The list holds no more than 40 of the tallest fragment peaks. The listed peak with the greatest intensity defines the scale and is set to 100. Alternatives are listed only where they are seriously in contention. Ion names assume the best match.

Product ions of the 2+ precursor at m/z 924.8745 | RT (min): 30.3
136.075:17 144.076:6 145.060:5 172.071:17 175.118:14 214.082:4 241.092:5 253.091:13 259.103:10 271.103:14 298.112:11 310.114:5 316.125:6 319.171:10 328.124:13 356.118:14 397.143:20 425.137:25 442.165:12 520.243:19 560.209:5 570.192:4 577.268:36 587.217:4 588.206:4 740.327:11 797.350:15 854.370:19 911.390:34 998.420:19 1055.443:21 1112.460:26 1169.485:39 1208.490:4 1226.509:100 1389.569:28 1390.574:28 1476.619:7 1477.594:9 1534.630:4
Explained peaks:
- 319.171: y3
- 520.243: y6
- 577.268: y7
- 797.350: y9
- 854.370: y10
- 911.390: y11
- 1055.443: y13
- 1112.460: y14
- 1169.485: y15
- 1226.509: y16
- 259.103: b4
- 316.125: b5
- 1208.490: y16-H2O
- 241.092: b4-H2O
- 298.112: b5-H2O
- 145.060: internal-GS
- 172.071: internal-GGG
- 136.075: immonium Y
Possible peptides: {"GGSGGSYGGGGSGGGYGGGSGSRG": "55%", "GGSGGSGYGGGSGGGYGGGSGSRG": "40%"}
These differ by one swap of neighbours.

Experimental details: The sample comes from Homo sapiens. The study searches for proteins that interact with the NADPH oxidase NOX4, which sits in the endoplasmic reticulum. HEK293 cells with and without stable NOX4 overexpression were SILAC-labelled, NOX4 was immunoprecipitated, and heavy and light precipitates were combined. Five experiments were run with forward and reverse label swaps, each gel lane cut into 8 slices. Conditions of this sample: strain: HEK293; material: NOX4 co-immunoprecipitate from cell lysate; treatment: bait: anti-NOX4 antibody; mixed: NOX4 overexpressing versus control HEK293 cells; fraction: gel slice 02. Note that fragmentation was by HCD.